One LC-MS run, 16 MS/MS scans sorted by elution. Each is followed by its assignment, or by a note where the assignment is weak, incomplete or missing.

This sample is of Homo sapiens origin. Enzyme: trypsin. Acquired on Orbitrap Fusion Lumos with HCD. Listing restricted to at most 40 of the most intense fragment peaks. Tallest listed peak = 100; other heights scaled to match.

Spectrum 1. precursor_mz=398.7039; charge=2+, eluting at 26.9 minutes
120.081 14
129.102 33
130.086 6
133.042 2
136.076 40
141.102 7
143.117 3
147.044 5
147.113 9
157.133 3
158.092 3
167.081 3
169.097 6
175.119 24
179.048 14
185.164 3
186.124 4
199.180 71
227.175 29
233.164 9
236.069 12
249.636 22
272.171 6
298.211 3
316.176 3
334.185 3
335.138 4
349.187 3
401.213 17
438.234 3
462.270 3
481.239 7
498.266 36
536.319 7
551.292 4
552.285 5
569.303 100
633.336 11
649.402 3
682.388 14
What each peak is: 179.05 -> y1+ +C(+57.02), 236.07 -> y2+ +G, 335.14 -> y3+ +V, 633.34 -> y6+ +GKI, 349.19 -> b3+ +YGK, 462.27 -> b4+ +I, 272.17 -> b5-H2O++, 133.04 -> imm. C(cam), 136.08 -> imm. Y
Sequences that fit:
#1 YGKIVGC(+57.02)	moderate

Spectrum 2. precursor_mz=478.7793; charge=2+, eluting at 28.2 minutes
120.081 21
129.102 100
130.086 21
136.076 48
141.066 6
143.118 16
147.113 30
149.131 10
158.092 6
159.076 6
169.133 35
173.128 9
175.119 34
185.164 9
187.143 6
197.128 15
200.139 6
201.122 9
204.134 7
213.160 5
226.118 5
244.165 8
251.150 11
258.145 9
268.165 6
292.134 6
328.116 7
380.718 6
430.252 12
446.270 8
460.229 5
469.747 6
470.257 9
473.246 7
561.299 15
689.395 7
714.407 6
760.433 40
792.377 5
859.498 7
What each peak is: 175.12 -> y1+ +R, 446.27 -> y4+ +LAS, 561.30 -> y5+ +D, 689.40 -> y6+ +K, 760.43 -> y7+ +A, 380.72 -> y7++, 859.50 -> y8+ +V, 430.25 -> y8++, 197.13 -> b2+ +PV, 268.17 -> b3+ +A, 158.09 -> y1-NH3+, 169.13 -> a2+
Sequences that fit:
#1 PVAKDLASR	very strong
PTMs: none; Theoretical neutral mass: 955.5451 Da; Error: -1.1 ppm; Source protein: Succinate dehydrogenase [ubiquinone] flavoprotein subunit, mitochondrial (SDHA, P31040); Protein positions: 332-340; Specificity: one end was not made by the enzyme; Residues whose order the peaks leave open: L6-S8

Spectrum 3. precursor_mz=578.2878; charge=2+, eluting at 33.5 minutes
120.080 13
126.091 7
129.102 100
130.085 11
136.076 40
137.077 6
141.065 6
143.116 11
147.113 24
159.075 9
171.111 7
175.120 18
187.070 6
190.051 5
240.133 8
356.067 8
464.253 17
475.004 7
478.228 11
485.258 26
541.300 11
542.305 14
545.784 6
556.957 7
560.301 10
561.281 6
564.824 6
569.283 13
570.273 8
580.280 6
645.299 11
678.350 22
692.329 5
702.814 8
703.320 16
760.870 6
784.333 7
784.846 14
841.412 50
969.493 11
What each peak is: 147.11 -> y1+ +K, 464.25 -> y4+ +MSV, 678.35 -> y6+ +VD, 841.41 -> y7+ +Y, 485.26 -> y8++ +K, 187.07 -> b2+ +GE, 478.23 -> b4+ +KY, 692.33 -> b6+ +VD, 129.10 -> y1-H2O+, 130.09 -> y1-NH3+, 159.08 -> a2+, 569.28 -> precursor-H2O++, 136.08 -> imm. Y, 137.08 -> imm. Y M+1
Sequences that fit:
#1 GEKYVDMSVK	very strong
PTMs: none; Theoretical neutral mass: 1154.5642 Da; Error: -2.7 ppm; Source protein: ATP synthase peripheral stalk subunit OSCP, mitochondrial (ATP5PO, P48047); Protein positions: 190-199; Specificity: one end was not made by the enzyme; Residues whose order the peaks leave open: G1-E2, V5-D6, M7-V9

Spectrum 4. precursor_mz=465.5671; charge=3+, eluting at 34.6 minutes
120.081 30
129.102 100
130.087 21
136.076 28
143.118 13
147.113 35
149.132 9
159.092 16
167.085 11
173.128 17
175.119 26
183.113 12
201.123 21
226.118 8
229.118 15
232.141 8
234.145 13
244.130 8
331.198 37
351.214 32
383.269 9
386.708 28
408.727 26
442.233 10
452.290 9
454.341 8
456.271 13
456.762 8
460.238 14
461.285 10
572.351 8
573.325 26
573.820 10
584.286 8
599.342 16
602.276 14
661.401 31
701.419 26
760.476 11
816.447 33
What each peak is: 175.12 -> y1+ +R, 461.29 -> y4+ +SKA, 661.40 -> y6+ +SL, 760.48 -> y7+ +V, 573.82 -> y10++ +AEW, 159.09 -> imm. W
Sequences that fit:
#1 SC(+57.02)AEWVSLSKAR picked at isotope +1	strong
PTMs: carbamidomethylation on C2; Theoretical neutral mass: 1392.6820 Da; Source protein: ATP synthase peripheral stalk subunit d, mitochondrial (ATP5PD, O75947); Protein positions: 100-111; Residues whose order the peaks leave open: S1-C2, A3-W5, S7-L8, S9-A11

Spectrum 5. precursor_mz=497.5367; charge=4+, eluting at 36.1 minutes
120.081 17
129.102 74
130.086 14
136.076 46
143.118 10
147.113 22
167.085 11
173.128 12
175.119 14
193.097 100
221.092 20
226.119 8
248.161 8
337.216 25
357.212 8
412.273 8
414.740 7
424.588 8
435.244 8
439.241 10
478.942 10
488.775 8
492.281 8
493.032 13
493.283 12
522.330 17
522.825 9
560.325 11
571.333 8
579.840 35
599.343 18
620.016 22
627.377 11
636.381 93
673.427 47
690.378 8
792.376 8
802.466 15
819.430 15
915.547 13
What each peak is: 147.11 -> y1+ +K, 560.33 -> y10++, 435.24 -> y12+++ +PS, 620.02 -> y17+++, 129.10 -> y1-H2O+, 130.09 -> y1-NH3+, 493.03 -> precursor-NH3++++, 120.08 -> imm. F, 493.28 -> precursor-NH3++++ M+1
Sequences that fit:
#1 KPTLDKPSPETFVKSAIK picked at isotope +1	weak

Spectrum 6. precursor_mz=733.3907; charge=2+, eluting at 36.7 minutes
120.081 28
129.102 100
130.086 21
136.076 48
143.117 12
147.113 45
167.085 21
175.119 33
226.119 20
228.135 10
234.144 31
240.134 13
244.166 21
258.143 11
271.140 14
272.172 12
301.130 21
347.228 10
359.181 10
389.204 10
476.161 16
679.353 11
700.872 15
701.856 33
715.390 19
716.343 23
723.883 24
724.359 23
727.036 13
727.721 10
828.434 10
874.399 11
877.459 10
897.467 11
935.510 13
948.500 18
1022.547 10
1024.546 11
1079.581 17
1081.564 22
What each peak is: 147.11 -> y1+ +K, 1024.55 -> y8+, 1081.56 -> y9+ +G, 271.14 -> b3+ +AAQ, 129.10 -> y1-H2O+, 130.09 -> y1-NH3+, 258.14 -> y2-H2O+, 723.88 -> precursor-H2O++, 120.08 -> imm. F
Sequences that fit:
#1 AAQLGFKTVC(+57.02)IEK picked at isotope +1	moderate

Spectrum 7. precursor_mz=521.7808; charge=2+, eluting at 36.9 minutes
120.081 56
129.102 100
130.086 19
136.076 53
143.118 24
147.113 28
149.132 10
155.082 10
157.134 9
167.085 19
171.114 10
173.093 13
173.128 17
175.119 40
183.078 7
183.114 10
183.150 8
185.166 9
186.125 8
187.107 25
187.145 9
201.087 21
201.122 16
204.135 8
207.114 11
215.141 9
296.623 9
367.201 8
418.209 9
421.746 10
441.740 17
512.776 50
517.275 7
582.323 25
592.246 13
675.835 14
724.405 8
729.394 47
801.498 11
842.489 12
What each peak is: 147.11 -> y1+ +K, 204.14 -> y2+ +G, 367.20 -> y3+ +Y, 582.32 -> y5+ +SK, 729.39 -> y6+ +F, 842.49 -> y7+ +I, 421.75 -> y7++, 201.09 -> b2+ +EA, 129.10 -> y1-H2O+, 130.09 -> y1-NH3+, 186.13 -> y2-H2O+, 187.11 -> y2-NH3+, 183.08 -> b2-H2O+, 173.09 -> a2+, 512.78 -> precursor-H2O++, 120.08 -> imm. F, 136.08 -> imm. Y
Sequences that fit:
#1 EAIFSKYGK	very strong
PTMs: none; Theoretical neutral mass: 1041.5495 Da; Error: -2.3 ppm; Specificity: one end was not made by the enzyme; Residues whose order the peaks leave open: E1-A2, S5-K6

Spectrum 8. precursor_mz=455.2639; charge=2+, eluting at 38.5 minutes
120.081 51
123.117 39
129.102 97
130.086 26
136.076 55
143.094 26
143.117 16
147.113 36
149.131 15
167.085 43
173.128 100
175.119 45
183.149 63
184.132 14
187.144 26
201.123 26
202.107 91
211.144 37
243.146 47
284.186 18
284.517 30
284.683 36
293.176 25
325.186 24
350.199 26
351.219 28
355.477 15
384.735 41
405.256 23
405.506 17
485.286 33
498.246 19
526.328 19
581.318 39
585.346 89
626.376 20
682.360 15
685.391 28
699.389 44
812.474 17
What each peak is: 175.12 -> y1+ +R, 585.35 -> y5+, 293.18 -> y5++, 699.39 -> y6+ +N, 350.20 -> y6++, 812.47 -> y7+ +L, 211.14 -> b2+ +PL, 325.19 -> b3+ +N, 682.36 -> y6-NH3+, 183.15 -> a2+
Sequences that fit:
#1 PLNPKANR	very strong
PTMs: none; Theoretical neutral mass: 908.5192 Da; Error: -6.5 ppm; Specificity: one end was not made by the enzyme; Residues whose order the peaks leave open: P4-N7

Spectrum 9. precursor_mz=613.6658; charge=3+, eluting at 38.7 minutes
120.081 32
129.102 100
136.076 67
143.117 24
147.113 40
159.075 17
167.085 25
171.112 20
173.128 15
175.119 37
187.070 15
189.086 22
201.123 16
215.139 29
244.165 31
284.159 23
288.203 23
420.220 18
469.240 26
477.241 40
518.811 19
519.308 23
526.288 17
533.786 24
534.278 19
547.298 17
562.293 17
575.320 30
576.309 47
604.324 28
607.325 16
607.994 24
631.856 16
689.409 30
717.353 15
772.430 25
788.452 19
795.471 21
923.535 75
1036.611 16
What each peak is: 175.12 -> y1+ +R, 288.20 -> y2+ +L, 477.24 -> y9++, 533.79 -> y10++ +L, 772.43 -> b8+, 607.33 -> precursor-H2O+++, 120.08 -> imm. F
Sequences that fit:
#1 KPGSLFAALM(+15.99)ATATSSLR picked at isotope +1	very weak
#2 HADGLLRHHRDELLR picked at isotope +1	very weak
The fragments do not clearly separate these candidates.

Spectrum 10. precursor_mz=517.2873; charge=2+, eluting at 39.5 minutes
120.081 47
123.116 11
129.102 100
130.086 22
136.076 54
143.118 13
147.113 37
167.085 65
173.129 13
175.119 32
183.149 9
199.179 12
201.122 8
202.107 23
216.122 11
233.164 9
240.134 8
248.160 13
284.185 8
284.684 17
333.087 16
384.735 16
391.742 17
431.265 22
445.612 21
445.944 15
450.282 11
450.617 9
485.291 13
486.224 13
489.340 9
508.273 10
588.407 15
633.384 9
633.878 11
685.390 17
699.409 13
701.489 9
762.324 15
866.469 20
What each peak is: 147.11 -> y1+ +K, 248.16 -> y2+ +T, 489.34 -> y4+ +KI, 588.41 -> y5+ +V, 701.49 -> y6+ +L, 431.27 -> y7++ +C(+57.02), 333.09 -> b3+ +GDC(+57.02), 129.10 -> y1-H2O+, 130.09 -> y1-NH3+
Sequences that fit:
#1 GDC(+57.02)LVKITK	very strong
PTMs: carbamidomethylation on C3; Theoretical neutral mass: 1032.5638 Da; Error: -3.6 ppm; Source protein: ADP/ATP translocase 3 (SLC25A6, P12236); Protein positions: 158-166; Specificity: one end was not made by the enzyme; Residues whose order the peaks leave open: G1-D2, K6-I7

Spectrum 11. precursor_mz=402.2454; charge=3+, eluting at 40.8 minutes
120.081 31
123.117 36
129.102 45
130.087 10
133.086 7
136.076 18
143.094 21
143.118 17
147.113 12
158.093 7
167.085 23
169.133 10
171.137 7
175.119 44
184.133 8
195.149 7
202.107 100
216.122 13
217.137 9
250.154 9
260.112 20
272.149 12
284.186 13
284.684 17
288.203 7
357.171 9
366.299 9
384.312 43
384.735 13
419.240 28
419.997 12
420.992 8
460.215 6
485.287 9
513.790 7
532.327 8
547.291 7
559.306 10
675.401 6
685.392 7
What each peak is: 175.12 -> y1+ +R, 288.20 -> y2+ +I, 675.40 -> y5+ +VKC(+57.02), 158.09 -> y1-NH3+, 559.31 -> y4-NH3+, 217.14 -> a2+
Sequences that fit:
#1 LMLAVVKC(+57.02)IR picked at isotope +2	weak

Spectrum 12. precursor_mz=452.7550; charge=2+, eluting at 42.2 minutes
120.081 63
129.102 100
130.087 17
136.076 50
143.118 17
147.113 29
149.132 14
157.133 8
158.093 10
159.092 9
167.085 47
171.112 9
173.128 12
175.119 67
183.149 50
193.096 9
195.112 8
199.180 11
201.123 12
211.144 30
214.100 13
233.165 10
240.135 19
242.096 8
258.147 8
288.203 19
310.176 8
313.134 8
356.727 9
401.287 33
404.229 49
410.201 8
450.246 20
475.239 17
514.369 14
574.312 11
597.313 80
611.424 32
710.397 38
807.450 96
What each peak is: 175.12 -> y1+ +R, 450.25 -> y4+ +FGA, 597.31 -> y5+ +F, 710.40 -> y6+ +I, 807.45 -> y7+ +P, 404.23 -> y7++, 195.11 -> b2+ +PP, 158.09 -> y1-NH3+, 183.15 -> internal PI-CO, 211.14 -> internal PI, 120.08 -> imm. F
Sequences that fit:
#1 PPIFFGAR	very strong
PTMs: none; Theoretical neutral mass: 903.4967 Da; Error: -1.4 ppm; Source protein: Translocator protein (TSPO, P30536); Protein positions: 96-103; Specificity: one end was not made by the enzyme; Residues whose order the peaks leave open: F5-A7

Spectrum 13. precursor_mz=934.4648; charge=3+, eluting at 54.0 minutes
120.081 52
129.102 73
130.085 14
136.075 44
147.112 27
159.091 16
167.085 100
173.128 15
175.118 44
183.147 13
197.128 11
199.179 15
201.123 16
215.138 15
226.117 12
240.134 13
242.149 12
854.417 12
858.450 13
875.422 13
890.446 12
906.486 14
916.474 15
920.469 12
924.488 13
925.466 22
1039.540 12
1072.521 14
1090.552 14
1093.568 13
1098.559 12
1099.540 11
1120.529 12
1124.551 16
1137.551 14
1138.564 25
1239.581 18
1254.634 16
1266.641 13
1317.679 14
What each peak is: 147.11 -> y1+ +K, 906.49 -> y7+, 854.42 -> y14++, 1093.57 -> b11+, 129.10 -> y1-H2O+, 130.09 -> y1-NH3+, 875.42 -> b9-H2O+, 120.08 -> imm. F
Sequences that fit:
#1 FIATSSASQLSPTELTEMRNDLFNK picked at isotope +1	weak

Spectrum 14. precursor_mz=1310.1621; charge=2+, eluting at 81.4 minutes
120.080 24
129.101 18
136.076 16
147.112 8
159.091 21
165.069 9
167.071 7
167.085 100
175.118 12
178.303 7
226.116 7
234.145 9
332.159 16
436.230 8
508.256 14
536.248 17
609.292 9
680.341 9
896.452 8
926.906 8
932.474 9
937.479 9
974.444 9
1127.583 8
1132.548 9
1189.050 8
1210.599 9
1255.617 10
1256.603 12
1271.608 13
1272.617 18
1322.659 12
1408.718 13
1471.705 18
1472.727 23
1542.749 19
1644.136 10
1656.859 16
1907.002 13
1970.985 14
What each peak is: 147.11 -> y1+ +K, 234.15 -> y2+ +S, 680.34 -> y5+ +M(+15.99)WI, 1271.61 -> y10+, 1471.71 -> y12+ +SL, 1542.75 -> y13+ +A, 536.25 -> b4+, 129.10 -> y1-H2O+, 332.16 -> b3-H2O+, 508.26 -> a4+, 120.08 -> imm. F, 136.08 -> imm. Y, 159.09 -> imm. W, 1272.62 -> y10+ M+1
Sequences that fit:
#1 YSVWIGGSILASLSTFQQM(+15.99)WISK picked at isotope +1	weak

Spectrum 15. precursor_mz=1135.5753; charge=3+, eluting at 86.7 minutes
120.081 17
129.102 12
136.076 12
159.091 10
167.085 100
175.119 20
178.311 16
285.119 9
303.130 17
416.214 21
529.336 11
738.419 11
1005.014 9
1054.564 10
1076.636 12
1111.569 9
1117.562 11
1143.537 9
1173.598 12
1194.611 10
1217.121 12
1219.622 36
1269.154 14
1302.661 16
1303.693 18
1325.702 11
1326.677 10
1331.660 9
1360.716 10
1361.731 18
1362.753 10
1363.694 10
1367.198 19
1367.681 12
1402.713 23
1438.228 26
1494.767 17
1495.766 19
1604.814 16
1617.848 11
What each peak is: 175.12 -> y1+ +R, 1361.73 -> y12+, 1604.81 -> y14+ +GW, 1302.66 -> y23++, 1367.20 -> y24++ +E, 1402.71 -> y25++ +A, 1438.23 -> y26++ +A, 1494.77 -> y27++ +L, 303.13 -> b3+ +STN, 416.21 -> b4+ +L, 285.12 -> b3-H2O+, 159.09 -> imm. W
Sequences that fit:
#1 STNLLAAETASLEEQLQGWGEVMLMADKVLR picked at isotope +1	strong
PTMs: none; Theoretical neutral mass: 3402.7163 Da; Source protein: ADP-ribosylation factor-like protein 6-interacting protein 1 (ARL6IP1, Q15041); Protein positions: 8-38; Residues whose order the peaks leave open: S1-N3, T9-Q17, G18-W19, G20-L30

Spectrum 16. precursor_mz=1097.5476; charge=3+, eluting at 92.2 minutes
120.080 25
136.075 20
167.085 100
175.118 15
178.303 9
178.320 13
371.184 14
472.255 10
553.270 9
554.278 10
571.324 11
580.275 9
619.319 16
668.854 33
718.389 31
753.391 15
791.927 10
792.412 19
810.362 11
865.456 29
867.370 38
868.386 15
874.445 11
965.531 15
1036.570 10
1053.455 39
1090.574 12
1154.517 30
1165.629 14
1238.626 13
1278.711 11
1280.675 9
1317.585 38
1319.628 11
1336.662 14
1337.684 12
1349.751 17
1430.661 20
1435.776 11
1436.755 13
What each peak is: 175.12 -> y1+ +R, 580.28 -> y4+ +EFE, 810.36 -> y6+ +TE, 867.37 -> y7+ +G, 1053.46 -> y8+ +W, 1154.52 -> y9+ +T, 1317.59 -> y10+ +Y, 1430.66 -> y11+ +I, 865.46 -> b7+, 1090.57 -> b9+ +PQ, 619.32 -> b10++ +F, 668.85 -> b11++ +V, 1435.78 -> b12+ +V, 718.39 -> b12++, 791.93 -> b13++ +F, 472.26 -> internal VPQF, 571.32 -> internal PQFVV, 120.08 -> imm. F, 136.08 -> imm. Y
Sequences that fit:
#1 ESFFRVVPQFVVFYLIYTWGTEEFER picked at isotope +2	very strong
PTMs: none; Theoretical neutral mass: 3287.6332 Da; Source protein: Cytochrome b-c1 complex subunit 8 (UQCRQ, O14949); Protein positions: 44-69; Residues whose order the peaks leave open: E1-V7, P8-Q9, Y14-L15, T21-E22, E23-E25